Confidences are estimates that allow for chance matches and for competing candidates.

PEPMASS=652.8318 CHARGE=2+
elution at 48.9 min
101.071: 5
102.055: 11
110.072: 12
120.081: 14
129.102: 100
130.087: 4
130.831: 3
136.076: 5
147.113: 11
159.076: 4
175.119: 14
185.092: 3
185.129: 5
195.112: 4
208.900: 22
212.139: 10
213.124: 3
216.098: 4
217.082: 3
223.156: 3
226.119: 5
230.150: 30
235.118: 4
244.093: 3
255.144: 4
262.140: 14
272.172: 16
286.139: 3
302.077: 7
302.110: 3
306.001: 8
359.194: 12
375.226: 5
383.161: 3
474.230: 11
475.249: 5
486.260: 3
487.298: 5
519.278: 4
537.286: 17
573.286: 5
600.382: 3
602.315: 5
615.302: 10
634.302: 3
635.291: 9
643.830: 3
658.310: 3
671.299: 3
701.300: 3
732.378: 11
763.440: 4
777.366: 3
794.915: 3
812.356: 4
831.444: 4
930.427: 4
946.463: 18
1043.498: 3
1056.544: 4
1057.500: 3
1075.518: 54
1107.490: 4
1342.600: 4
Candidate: TKEDVEEVLDK
Probability: 0.99
Formula: C55H93N13O23
Calculated monoisotopic mass: 1303.6507 Da
Precursor error: -1.3 ppm
Share of listed intensity explained: 54%
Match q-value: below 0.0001
Precursor neutral mass: 1303.649 Da
Residues whose order the peaks leave open: E6-V8
Identified fragments: 129.10 = y1-H2O, 1075.52 = y9, 230.15 = b2, 946.46 = y8, 262.14 = y2, 359.19 = b3, 732.38 = y6, 147.11 = y1, 102.06 = imm(E), 212.14 = b2-H2O, 375.23 = y3, 602.32 = y10(2+), 573.29 = b5, 930.43 = b8, 130.09 = y1-NH3, 831.44 = y7, 643.83 = prec-H2O(2+), 1057.50 = y9-H2O, 213.12 = b2-NH3

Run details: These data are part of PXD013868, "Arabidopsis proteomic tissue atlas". The sample is from Arabidopsis thaliana. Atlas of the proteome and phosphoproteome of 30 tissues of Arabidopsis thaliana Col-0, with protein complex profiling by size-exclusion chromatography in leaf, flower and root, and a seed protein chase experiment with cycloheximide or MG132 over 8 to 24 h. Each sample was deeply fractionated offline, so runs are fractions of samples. Experimental condition: strain: Columbia-0; genotype: wild type. Peptides were generated by digestion with trypsin. Precursors were fragmented using HCD; instrument: Q Exactive HF.